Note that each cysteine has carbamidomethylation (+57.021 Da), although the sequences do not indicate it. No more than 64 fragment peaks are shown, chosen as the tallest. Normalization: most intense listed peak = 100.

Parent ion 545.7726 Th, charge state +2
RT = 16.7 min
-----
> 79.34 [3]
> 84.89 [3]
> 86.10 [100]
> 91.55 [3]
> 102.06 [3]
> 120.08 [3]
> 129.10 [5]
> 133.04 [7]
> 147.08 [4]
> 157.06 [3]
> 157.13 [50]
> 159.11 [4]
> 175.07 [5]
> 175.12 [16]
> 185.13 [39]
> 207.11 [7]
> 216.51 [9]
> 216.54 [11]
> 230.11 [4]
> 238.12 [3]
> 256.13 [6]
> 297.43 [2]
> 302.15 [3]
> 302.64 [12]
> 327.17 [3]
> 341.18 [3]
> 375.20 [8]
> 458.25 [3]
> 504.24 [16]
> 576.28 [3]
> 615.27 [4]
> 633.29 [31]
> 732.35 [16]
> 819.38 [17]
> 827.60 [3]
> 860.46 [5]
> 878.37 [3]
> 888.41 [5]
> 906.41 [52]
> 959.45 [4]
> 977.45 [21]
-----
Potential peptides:
  IASSVEEAER	secure
PTMs: none
Molecular formula: C44H75N13O19
Monoisotopic mass: 1089.5302 Da
Explained intensity: 79%
Backbone bonds with an ion: 8 of 9
From protein: Succinyl-CoA synthetase beta chain (EmuJ_000818100, A0A068Y734)
Location: 47-56
Protein's organism: Echinococcus multilocularis
Measured neutral mass: 1089.531 Da
Order not fixed by the main ion series: A8-E9
Ions assigned:
immonium L/I 86.10
immonium E 102.06
SS-CO internal 147.08
SS-H2O internal 157.06
a2 157.13
SS internal 175.07
y1 175.12
b2 185.13
b4-H2O 341.18
y3 375.20
y4 504.24
y5-H2O 615.27
y5 633.29
y6 732.35
y7 819.38
y8-H2O 888.41
y8 906.41
y9-H2O 959.45
y9 977.45

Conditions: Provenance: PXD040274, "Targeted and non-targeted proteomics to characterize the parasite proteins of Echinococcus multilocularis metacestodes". In terms of species, the sample is from Echinococcus multilocularis. Sample conditions: material: metacestode vesicle tissue; method: nanoLC C18, Q Exactive, data-dependent label-free. Enzyme used for proteolysis: trypsin. Fragmentation = HCD.